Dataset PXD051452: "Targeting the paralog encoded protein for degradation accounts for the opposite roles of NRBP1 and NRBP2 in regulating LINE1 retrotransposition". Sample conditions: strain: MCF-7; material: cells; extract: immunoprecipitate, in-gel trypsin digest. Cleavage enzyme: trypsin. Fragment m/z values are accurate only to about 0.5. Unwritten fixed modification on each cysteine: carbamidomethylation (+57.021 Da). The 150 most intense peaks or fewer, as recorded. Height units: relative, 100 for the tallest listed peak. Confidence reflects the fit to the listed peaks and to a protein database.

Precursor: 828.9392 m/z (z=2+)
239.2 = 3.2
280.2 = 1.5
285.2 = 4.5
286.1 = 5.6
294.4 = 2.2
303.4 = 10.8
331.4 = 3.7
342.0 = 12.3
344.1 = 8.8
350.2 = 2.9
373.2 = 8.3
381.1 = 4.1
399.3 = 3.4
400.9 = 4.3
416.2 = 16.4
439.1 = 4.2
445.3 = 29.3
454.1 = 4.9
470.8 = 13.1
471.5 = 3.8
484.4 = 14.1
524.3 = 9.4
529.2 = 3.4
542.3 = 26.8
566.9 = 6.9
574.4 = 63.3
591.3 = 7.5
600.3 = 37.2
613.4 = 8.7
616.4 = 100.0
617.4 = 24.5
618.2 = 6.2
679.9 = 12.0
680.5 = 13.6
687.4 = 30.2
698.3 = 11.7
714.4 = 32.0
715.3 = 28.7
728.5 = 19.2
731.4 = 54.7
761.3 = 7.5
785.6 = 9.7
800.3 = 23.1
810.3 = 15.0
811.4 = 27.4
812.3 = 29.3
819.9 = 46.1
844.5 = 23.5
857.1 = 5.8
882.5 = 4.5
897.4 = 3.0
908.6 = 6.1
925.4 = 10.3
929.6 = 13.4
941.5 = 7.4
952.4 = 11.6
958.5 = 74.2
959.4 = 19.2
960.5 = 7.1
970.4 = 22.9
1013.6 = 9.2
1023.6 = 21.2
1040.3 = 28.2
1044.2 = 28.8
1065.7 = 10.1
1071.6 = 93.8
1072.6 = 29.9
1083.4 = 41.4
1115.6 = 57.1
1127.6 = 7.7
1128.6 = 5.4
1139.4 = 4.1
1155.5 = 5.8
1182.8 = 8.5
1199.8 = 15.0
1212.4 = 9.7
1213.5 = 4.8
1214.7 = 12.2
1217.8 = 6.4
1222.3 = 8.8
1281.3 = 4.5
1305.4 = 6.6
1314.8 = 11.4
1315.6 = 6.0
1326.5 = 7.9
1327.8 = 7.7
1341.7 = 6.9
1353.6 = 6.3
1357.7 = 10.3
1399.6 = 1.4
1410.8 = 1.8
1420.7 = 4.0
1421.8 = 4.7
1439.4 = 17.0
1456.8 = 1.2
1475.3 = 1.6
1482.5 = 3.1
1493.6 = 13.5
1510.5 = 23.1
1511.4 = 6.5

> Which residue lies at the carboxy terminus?
That is lysine (K).

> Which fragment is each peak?
y3 (331.4); y4 (445.3); y5 (574.4); y6 (687.4); y7 (800.3); y7^2 (400.9); y8 (929.6); y10 (1115.6); y11 (1214.7); y12 (1357.7); y13 (1456.8); b5 (542.3); b6 (613.4); b7 (728.5); b9 (970.4); b10 (1083.4); b11 (1212.4); b12 (1326.5); b5-18 (524.3); b9-18 (952.4); b13-18 (1421.8); b14-17 (1493.6); precursor-18^2 (819.9); b11 M+1 (1213.5)

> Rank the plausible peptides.
AEVE(me)VADELLENLAK
Confidence: 0.85
Competing matches: something unlisted 0.15